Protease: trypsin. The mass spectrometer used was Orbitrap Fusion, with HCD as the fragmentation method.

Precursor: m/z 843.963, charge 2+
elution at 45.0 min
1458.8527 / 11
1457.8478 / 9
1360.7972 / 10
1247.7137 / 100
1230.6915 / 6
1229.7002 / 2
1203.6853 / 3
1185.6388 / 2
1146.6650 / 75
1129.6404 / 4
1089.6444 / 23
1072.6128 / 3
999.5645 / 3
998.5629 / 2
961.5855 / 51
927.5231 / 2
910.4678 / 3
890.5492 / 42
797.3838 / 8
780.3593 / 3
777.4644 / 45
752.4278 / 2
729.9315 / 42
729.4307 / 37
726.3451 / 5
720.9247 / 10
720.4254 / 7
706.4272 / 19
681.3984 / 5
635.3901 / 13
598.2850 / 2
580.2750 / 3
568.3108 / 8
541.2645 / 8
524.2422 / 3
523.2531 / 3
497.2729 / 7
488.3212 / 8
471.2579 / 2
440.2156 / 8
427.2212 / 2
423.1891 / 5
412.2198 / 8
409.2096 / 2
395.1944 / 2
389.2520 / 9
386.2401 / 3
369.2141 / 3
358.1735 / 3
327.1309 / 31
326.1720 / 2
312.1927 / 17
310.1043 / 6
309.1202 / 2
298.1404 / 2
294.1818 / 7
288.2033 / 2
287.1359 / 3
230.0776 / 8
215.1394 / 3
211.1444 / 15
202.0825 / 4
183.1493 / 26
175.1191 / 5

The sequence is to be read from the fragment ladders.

Converting the precursor at m/z 843.963 (2+) to neutral mass gives 1685.911 Da.

Reading the y ions from the C-terminus, with water plus a proton (19.018) as the start:
y1 175.1191: +156.1013 = R
y2 288.2033: +113.0842 = L/I
y3 389.2520: +101.0487 = T
y4 488.3212: +99.0692 = V
y5 635.3901: +147.0689 = F
y6 706.4272: +71.0371 = A
y7 777.4644: +71.0372 = A
y8 890.5492: +113.0848 = L/I
y9 961.5855: +71.0363 = A
y10 1089.6444: +128.0589 = Q
y11 1146.6650: +57.0206 = G
y12 1247.7137: +101.0487 = T
y13 1360.7972: +113.0835 = L/I
y14 1457.8478: +97.0506 = P
Beyond the last y ion, up to the whole peptide (MH+): 229.07 = perhaps D + N (order unknown)

b ladder, starting at 1.007 for a proton, read from the N-terminus:
b2 230.0776: +229.0703 = perhaps D + N (order unknown)
b3 327.1309: +97.0533 = P
b4 440.2156: +113.0847 = L/I
b5 541.2645: +101.0489 = T
b6 598.2850: +57.0205 = G
b7 726.3451: +128.0601 = Q
b8 797.3838: +71.0387 = A
b9 910.4678: +113.0840 = L/I

Partial sequence: [229.0703]PLTGQALAAFVTLR. Leu and Ile weigh the same, so both are written L.

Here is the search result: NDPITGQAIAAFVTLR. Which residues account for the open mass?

229.0703 = ND (calculated 229.070)
The peptide's calculated mass is 1685.910 Da.

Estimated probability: 0.99
Explained peaks:
175.12	y1
183.15	int PI-CO
202.08	a2
211.14	int PI
215.14	int IT
230.08	b2
287.14	int TGQ
288.20	y2
294.18	int PIT-H2O
309.12	b3-H2O
310.10	b3-NH3
312.19	int PIT
326.17	int DPI
327.13	b3
358.17	int TGQA
369.21	int PITG
389.25	y3
412.22	a4
423.19	b4-NH3
427.22	int DPIT
440.22	b4
488.32	y4
497.27	int PITGQ
523.25	b5-H2O
524.24	b5-NH3
541.26	b5
568.31	int PITGQA
580.28	b6-H2O
598.29	b6
635.39	y5
706.43	y6
720.43	y14-H2O^2
720.92	y14-H2O^2+i
726.35	b7
729.43	y14^2
729.93	y14^2+i
777.46	y7
780.36	b8-NH3
797.38	b8
890.55	y8
910.47	b9
961.59	y9
1072.61	y10-NH3
1089.64	y10
1129.64	y11-NH3
1146.67	y11
1229.70	y12-H2O
1230.69	y12-NH3
1247.71	y12
1360.80	y13
1457.85	y14
1458.85	y14+i